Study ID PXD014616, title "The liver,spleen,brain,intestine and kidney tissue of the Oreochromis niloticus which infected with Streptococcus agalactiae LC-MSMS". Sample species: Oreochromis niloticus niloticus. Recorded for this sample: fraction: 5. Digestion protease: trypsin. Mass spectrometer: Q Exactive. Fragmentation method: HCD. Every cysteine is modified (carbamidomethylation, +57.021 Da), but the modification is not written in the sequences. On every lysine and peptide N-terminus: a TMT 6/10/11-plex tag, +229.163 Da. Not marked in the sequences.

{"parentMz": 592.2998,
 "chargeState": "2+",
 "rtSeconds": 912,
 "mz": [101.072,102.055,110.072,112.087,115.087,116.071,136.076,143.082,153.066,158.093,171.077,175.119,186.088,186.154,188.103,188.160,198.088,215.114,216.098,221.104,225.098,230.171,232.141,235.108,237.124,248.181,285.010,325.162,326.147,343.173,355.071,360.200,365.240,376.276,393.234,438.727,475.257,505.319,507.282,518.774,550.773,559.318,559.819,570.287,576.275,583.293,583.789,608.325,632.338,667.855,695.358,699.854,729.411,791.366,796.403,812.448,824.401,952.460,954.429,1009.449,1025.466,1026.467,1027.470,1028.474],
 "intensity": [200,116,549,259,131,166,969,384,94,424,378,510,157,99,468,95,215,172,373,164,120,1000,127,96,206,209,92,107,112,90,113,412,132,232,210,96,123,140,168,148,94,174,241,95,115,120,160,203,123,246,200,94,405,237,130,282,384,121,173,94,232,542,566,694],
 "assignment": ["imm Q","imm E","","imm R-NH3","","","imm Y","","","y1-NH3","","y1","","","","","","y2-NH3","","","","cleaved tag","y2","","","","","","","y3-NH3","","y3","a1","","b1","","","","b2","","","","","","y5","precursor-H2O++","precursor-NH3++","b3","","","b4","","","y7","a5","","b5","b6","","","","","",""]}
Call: YNTSEQGR
Estimated probability: 0.99
Modified residues: only the fixed ones
Formula: C46[13C]4H79N14[15N]O18
Calculated monoisotopic mass: 1182.5832 Da
Mass error: +1.6 ppm
Matched intensity: 41%